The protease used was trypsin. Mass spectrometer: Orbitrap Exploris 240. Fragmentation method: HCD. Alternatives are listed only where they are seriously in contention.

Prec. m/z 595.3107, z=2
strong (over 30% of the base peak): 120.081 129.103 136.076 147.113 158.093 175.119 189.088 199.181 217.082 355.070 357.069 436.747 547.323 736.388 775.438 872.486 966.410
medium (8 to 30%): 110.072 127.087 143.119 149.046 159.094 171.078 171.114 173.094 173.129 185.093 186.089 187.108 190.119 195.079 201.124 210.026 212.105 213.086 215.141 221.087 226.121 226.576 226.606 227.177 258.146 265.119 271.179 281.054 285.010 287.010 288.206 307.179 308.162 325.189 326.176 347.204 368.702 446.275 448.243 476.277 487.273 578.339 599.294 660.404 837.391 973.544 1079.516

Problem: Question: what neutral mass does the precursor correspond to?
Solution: 1188.607 Da, calculated as (m/z − 1.00728) × 2.

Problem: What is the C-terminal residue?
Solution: R = arginine.

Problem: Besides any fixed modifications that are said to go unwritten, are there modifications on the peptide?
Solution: No, nothing to report.

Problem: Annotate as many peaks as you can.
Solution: y1 = 175.12 | y3 = 347.20 | y4 = 446.28 | y5 = 547.32 | y6 = 660.40 | y7 = 775.44 | y8 = 872.49 | y8(2+) = 436.75 | y9 = 973.54 | y9(2+) = 487.27 | b2 = 217.08 | y1-NH3 = 158.09 | a2 = 189.09 | y1-NH3 iso1 = 159.09

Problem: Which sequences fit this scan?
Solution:
1) SETPDLTVATR (prob. 99%)